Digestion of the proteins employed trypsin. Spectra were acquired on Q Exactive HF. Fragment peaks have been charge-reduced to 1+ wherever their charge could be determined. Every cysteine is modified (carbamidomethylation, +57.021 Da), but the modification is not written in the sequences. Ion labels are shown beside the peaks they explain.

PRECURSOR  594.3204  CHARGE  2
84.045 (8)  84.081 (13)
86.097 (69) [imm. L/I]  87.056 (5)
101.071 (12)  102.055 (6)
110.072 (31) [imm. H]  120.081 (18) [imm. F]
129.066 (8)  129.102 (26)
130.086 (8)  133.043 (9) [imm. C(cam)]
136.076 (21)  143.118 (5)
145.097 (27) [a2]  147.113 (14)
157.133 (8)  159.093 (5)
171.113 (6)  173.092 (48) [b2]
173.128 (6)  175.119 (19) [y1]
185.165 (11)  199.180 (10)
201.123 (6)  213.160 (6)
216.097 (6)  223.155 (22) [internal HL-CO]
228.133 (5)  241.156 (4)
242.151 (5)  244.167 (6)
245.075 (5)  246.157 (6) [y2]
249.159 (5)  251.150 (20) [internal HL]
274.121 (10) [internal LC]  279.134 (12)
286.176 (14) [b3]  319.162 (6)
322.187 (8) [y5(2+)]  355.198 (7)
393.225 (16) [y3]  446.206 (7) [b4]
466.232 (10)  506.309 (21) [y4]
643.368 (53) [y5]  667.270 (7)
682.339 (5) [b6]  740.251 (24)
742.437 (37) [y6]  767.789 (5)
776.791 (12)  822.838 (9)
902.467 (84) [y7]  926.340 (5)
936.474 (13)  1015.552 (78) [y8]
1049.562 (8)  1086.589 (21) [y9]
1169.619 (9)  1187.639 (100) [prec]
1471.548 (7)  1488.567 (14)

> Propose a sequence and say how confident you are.
* TALCVHLFAR (0.99)

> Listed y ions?
y1, y2, y3, y4, y5, y6, y7, y8 and y9.